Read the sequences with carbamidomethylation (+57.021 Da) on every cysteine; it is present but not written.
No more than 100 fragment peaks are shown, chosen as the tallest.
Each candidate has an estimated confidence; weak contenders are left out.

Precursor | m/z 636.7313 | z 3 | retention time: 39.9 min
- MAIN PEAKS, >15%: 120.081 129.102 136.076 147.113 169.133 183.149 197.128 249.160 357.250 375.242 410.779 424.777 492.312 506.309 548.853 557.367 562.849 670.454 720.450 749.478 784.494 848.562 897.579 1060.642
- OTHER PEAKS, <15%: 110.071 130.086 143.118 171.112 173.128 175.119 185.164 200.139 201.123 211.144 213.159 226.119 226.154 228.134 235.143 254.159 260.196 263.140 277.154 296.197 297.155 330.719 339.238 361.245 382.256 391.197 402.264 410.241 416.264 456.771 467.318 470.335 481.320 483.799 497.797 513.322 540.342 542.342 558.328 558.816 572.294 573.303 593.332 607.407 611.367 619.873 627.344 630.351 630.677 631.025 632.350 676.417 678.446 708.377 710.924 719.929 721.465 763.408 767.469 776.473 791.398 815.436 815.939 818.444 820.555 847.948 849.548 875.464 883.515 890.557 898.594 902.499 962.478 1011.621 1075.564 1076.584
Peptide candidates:
* KPRPKAAVYLNLSLPLK (confidence 99%)
PTMs: none | Mass error: +0.0 ppm | Matched intensity: 62% | Cleavages seen: 15 of 16 | Precursor neutral mass: 1907.172 Da | Order not shown by the fragments: P4-K5
Peak identities: y1 = 147.11 | y2 = 260.20 | y3 = 357.25 | y4 = 470.34 | y5 = 557.37 | y6 = 670.45 | y7 = 784.49 | y8 = 897.58 | y9 = 1060.64 | y16++ = 890.56 | b2 = 226.15 | b3 = 382.26 | b5 = 607.41 | b6 = 678.45 | b7 = 749.48 | b7++ = 375.24 | b8++ = 424.78 | b9 = 1011.62 | b9++ = 506.31 | b10++ = 562.85 | b11++ = 619.87 | b12++ = 676.42 | b13++ = 719.93 | b14++ = 776.47 | y1-H2O = 129.10 | y1-NH3 = 130.09 | y3-H2O = 339.24 | y5-NH3 = 540.34 | y7-NH3 = 767.47 | b6-H2O++ = 330.72 | b8-NH3++ = 416.26 | b9-NH3++ = 497.80 | b11-NH3++ = 611.37 | b13-H2O++ = 710.92 | internal AV-CO = 143.12 | internal AV = 171.11 | internal LS-CO = 173.13 | internal LP-CO = 183.15 | internal KA = 200.14 | internal LS = 201.12 | internal LP = 211.14 | internal LN = 228.13 | internal VY-CO = 235.14 | internal YL-CO = 249.16 | internal PR = 254.16 | internal VY = 263.14 | internal YL = 277.15 | internal YLN = 391.20 | immonium Y = 136.08

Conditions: Experimental condition: run type: standard. Fragmentation mode: HCD. The peptides are synthetic standards.